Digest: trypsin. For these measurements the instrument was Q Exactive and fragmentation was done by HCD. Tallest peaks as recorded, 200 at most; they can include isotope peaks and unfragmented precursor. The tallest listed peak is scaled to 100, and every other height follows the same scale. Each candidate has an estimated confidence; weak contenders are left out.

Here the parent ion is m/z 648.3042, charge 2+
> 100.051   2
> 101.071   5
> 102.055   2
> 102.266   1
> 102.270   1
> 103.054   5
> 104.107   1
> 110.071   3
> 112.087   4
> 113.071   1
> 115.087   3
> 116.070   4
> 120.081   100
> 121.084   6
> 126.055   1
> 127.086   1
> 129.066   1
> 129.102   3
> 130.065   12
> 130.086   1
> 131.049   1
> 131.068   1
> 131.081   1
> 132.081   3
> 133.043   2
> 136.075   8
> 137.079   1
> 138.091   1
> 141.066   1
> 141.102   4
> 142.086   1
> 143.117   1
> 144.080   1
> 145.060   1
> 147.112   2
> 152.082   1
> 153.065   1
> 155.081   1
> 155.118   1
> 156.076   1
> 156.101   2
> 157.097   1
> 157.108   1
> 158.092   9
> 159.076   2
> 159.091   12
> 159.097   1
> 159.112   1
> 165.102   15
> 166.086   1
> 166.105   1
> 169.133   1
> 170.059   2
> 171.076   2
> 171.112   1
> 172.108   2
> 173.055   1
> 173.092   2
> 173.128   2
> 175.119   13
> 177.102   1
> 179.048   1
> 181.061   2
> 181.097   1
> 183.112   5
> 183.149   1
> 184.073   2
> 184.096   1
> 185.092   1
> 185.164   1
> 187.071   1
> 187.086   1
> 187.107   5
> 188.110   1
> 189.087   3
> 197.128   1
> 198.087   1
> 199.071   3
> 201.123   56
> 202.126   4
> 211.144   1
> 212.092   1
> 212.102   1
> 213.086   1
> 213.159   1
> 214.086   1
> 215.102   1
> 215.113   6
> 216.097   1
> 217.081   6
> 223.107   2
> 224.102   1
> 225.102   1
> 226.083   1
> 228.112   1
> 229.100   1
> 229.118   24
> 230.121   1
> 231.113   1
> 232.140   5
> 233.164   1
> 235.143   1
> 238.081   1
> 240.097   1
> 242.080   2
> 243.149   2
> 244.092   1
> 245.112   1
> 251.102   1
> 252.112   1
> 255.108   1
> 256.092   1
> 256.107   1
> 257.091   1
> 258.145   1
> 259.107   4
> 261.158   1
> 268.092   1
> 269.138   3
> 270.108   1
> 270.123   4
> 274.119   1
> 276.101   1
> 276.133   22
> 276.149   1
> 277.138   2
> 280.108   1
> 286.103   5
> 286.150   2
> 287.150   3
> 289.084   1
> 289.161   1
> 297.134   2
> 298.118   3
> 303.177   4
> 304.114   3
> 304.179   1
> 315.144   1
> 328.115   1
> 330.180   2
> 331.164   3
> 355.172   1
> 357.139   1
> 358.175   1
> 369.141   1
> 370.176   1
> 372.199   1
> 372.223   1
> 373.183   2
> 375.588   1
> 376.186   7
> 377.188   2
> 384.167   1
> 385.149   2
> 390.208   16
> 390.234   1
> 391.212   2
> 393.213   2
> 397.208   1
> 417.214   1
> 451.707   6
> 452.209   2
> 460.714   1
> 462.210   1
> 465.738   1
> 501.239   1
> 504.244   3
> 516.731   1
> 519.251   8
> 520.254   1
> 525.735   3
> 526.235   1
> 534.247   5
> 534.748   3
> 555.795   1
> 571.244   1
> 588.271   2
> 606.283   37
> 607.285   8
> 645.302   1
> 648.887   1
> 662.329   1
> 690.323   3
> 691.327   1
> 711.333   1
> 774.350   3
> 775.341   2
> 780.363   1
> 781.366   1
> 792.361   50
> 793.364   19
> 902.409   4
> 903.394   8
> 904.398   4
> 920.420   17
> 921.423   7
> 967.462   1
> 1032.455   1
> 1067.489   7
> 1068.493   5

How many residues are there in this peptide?
Length: 11 residues.

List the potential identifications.
1. DLFQWSESAGR (99%)

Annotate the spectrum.
101.07,imm Q
102.06,imm E
112.09,imm R-NH3
120.08,imm F
121.08,imm F isotope
129.07,internal AG
131.08,internal SA-CO
141.07,internal SA-H2O
157.11,y1-H2O
158.09,y1-NH3
159.08,internal SA
159.09,imm W
159.10,y1-NH3 isotope
175.12,y1
189.09,internal SE-CO
198.09,internal SAG-H2O
199.07,internal SE-H2O
201.12,a2
202.13,a2 isotope
215.11,y2-NH3
216.10,internal SAG
217.08,internal SE
229.12,b2
230.12,b2 isotope
232.14,y2
233.16,internal LF-CO
256.11,internal WS-H2O
261.16,internal LF
274.12,internal WS
276.13,internal FQ
277.14,internal FQ isotope
286.10,internal SES-H2O
286.15,y3-NH3
287.15,internal QW-CO
303.18,y3
304.11,internal SES
304.18,y3 isotope
315.14,internal QW
358.18,b3-H2O
372.20,y4-H2O
373.18,y4-NH3
376.19,b3
377.19,b3 isotope
390.21,y4
391.21,y4 isotope
451.71,y8-H2O++
452.21,y8-H2O++ isotope
460.71,y8++
462.21,internal FQW
501.24,y5-H2O
504.24,b4
519.25,y5
520.25,y5 isotope
525.74,y9-NH3++
526.24,y9-NH3++ isotope
534.25,y9++
534.75,y9++ isotope
588.27,y6-H2O
606.28,y6
607.29,y6 isotope
662.33,a5
690.32,b5
691.33,b5 isotope
774.35,y7-H2O
775.34,y7-NH3
792.36,y7
793.36,y7 isotope
902.41,y8-H2O
903.39,y8-NH3
904.40,y8-NH3 isotope
920.42,y8
921.42,y8 isotope
1067.49,y9
1068.49,y9 isotope

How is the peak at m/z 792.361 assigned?
m/z: 792.361 | Ion: y7 | Description: the last 7 residues (WSESAGR), charge 1+

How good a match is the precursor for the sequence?
theoretical_mz=648.3044; error=-0.3 ppm.

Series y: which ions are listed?
y1, y2, y3, y4, y5, y6, y7, y8 and y9.

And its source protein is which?
Bm13802 (bma-ltah-1.2, A0A0H5S576), residues 579 to 589 (shared; other genes: 1).